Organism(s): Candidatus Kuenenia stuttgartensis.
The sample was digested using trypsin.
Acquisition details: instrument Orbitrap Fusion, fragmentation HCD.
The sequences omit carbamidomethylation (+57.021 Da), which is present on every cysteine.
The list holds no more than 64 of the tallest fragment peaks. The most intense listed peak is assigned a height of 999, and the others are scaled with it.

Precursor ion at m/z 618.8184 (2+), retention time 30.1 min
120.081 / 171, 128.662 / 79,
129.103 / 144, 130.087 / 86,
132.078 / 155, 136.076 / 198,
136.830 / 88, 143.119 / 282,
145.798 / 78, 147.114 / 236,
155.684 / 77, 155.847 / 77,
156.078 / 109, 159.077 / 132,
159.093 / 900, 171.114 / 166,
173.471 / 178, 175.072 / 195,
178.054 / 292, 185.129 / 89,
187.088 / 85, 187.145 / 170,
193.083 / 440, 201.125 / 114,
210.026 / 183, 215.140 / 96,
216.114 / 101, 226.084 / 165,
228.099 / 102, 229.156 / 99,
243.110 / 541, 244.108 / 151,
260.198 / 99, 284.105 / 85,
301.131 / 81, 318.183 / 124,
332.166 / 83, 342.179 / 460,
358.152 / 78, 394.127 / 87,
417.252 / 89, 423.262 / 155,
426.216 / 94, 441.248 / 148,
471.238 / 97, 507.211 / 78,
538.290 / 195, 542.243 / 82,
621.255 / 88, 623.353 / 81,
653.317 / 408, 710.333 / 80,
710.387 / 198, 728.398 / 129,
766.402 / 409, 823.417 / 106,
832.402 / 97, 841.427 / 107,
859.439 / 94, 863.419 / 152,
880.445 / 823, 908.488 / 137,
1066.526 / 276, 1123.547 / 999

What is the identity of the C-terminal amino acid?
Lysine, i.e. K.

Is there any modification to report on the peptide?
None to report.

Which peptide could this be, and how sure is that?
IGWNLDDYIK (prob. 99%)

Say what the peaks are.
129.10: y(1)-H2O
130.09: y(1)-NH3
136.08: imm. Y
143.12: a(2)
147.11: y(1)
159.09: imm. W
171.11: b(2)
216.11: int(GW-CO)
244.11: int(GW)
260.20: y(2)
301.13: int(WN)
358.15: int(GWN)
394.13: int(DDY)
423.26: y(3)
471.24: b(4)
507.21: int(LDDY)
538.29: y(4)
653.32: y(5)
766.40: y(6)
863.42: y(7)-NH3
880.45: y(7)
1066.53: y(8)
1123.55: y(9)

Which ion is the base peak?
The peak at m/z 1123.547 comes from y(9), that is, the last 9 residues (GWNLDDYIK), charge 1+.

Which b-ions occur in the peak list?
b2 and b4.

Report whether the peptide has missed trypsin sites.
Missed cleavages: none.